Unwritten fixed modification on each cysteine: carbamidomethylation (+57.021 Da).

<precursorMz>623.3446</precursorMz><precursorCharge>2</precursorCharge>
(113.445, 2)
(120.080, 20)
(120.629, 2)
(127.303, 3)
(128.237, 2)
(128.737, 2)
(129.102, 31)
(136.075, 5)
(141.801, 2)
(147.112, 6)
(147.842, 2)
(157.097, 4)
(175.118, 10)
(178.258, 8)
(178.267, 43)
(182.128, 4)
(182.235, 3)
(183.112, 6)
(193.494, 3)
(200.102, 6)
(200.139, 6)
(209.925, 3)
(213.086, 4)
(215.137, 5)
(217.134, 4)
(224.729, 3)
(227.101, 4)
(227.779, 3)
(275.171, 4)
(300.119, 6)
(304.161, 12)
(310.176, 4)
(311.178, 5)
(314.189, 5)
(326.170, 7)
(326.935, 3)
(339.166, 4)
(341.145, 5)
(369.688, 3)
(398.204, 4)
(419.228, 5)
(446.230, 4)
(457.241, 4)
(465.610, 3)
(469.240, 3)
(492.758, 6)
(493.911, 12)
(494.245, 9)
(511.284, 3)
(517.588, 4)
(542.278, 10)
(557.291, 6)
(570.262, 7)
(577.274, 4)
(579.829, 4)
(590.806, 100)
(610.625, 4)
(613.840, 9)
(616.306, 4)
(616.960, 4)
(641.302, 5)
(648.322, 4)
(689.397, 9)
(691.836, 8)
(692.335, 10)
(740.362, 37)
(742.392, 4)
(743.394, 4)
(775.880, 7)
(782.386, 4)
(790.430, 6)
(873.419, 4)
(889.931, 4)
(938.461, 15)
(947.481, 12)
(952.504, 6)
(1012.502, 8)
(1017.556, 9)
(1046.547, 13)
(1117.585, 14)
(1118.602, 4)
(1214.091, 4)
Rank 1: KAVEEPLNAFK (confidence 0.99)
Modifications: none; Formula: C57H92N14O17; Mass error: -1.5 ppm; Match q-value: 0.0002; From protein: Leukocyte surface antigen CD47 (CD47, A0A096NQZ6); Location: 304-314
Interpreted peaks: y1 at 147.112, y6 at 689.397, y8 at 947.481, y9 at 1046.547, y10 at 1117.585, b2 at 200.139, b5 at 557.291, b9 at 952.504, y1-H2O at 129.102, b2-H2O at 182.128, b2-NH3 at 183.112, immonium F at 120.080

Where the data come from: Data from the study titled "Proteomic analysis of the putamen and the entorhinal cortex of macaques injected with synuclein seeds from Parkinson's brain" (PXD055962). Experimental condition: organism: Papio (baboon). The enzyme used for digestion was trypsin. Spectra were acquired by HCD fragmentation; the instrument was Orbitrap Fusion Lumos.